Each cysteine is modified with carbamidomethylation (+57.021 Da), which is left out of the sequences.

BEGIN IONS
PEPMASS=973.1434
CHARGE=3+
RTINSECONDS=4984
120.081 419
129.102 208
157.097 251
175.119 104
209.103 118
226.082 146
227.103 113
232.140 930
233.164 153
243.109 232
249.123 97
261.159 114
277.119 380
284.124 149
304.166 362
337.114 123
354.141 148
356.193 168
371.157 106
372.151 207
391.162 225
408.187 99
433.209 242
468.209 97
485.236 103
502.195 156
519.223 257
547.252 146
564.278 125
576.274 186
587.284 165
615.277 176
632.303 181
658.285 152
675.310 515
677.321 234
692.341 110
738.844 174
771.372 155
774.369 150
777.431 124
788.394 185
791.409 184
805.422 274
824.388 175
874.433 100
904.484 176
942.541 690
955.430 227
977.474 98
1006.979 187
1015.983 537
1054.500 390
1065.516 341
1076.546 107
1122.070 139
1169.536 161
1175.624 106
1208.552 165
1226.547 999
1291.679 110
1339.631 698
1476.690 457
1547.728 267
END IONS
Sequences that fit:
* [Carbamyl]-LFENQLVGPESIAHIGDVMFTGTADGR (prob. 0.99)
Calculated monoisotopic mass: 2916.4076 Da
Intensity explained: 76%
Bonds covered: 20 of 26
Protein match: Adipocyte plasma membrane-associated protein (APMAP, Q9HDC9)
Residues: 94-120
Order taken from the database: G8-E10, S11-I12, G22-D25
Peaks accounted for:
175.119 → y_1
232.140 → y_2
576.274 → y_6
677.321 → y_7
824.388 → y_8
955.430 → y_9
1054.500 → y_10
1169.536 → y_11
1226.547 → y_12
1339.631 → y_13
1476.690 → y_14
738.844 → y_14 2+
1547.728 → y_15
774.369 → y_15 2+
874.433 → y_17 2+
1015.983 → y_20 2+
1065.516 → y_21 2+
1122.070 → y_22 2+
157.097 → b_1
304.166 → b_2
433.209 → b_3
547.252 → b_4
675.310 → b_5
788.394 → b_6
1006.979 → y_20-H2O 2+
658.285 → b_5-NH3
771.372 → b_6-NH3
129.102 → a_1
209.103 → int AH
227.103 → int PE
243.109 → int NQ
249.123 → int FT
277.119 → int FE
284.124 → int GPE
354.141 → int ENQ-H2O
356.193 → int NQL
371.157 → int GPES
372.151 → int ENQ
391.162 → int FEN
485.236 → int ENQL
519.223 → int FENQ
120.081 → Imm-F

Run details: The origin of the sample is Homo sapiens. Recorded for this sample: clinical group: histologically normal; time: adult; material: monocytes; extract: basic reversed-phase peptide fractionation; method: basic reversed-phase fractionation, LTQ Orbitrap Elite; fraction: 02. Digest: trypsin. The fragmentation method was HCD.